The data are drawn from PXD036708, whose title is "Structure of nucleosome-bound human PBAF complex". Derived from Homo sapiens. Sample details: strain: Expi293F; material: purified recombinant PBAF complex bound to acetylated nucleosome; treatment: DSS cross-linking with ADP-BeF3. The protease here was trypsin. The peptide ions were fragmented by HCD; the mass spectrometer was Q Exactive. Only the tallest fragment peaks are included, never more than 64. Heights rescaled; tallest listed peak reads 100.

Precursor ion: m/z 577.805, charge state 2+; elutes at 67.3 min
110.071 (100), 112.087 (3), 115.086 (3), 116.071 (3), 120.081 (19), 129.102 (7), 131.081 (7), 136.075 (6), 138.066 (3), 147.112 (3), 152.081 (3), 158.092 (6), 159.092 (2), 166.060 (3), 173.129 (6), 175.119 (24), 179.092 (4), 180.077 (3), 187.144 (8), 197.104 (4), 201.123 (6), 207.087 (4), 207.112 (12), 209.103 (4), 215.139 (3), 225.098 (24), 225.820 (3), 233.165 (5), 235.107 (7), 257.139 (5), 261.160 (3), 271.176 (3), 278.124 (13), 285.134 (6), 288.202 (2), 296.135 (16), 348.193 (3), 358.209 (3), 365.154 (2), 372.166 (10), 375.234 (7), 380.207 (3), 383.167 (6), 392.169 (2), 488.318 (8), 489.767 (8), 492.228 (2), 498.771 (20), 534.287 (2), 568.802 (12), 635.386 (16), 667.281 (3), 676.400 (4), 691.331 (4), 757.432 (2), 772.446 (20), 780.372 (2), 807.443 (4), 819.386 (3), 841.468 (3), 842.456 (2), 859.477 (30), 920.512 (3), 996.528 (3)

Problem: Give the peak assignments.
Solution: [(175.119, "y1"), (288.202, "y2"), (375.234, "y3"), (488.318, "y4"), (635.386, "y5"), (772.446, "y6"), (859.477, "y7"), (996.528, "y8"), (498.771, "y8^2"), (534.287, "y9^2"), (296.135, "b3"), (383.167, "b4"), (780.372, "b7"), (158.092, "y1-17"), (271.176, "y2-17"), (358.209, "y3-17"), (841.468, "y7-18"), (842.456, "y7-17"), (489.767, "y8-18^2"), (278.124, "b3-18"), (365.154, "b4-18"), (131.081, "a2"), (568.802, "prec-18^2"), (173.129, "int IS-28"), (197.104, "int HS-28"), (201.123, "int IS"), (207.087, "int HS-18"), (209.103, "int AH"), (225.098, "int HS"), (233.165, "int FI-28"), (257.139, "int HF-28"), (261.160, "int FI"), (285.134, "int HF"), (348.193, "int FIS"), (372.166, "int SHF"), (110.071, "immonium H"), (112.087, "immonium R-17"), (120.081, "immonium F")]

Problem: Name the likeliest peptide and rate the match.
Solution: SAHSHFISLR - 0.99

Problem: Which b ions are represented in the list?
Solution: b3, b4 and b7.

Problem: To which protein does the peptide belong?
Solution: AT-rich interactive domain-containing protein 2 (ARID2, Q68CP9), residues 319 to 328.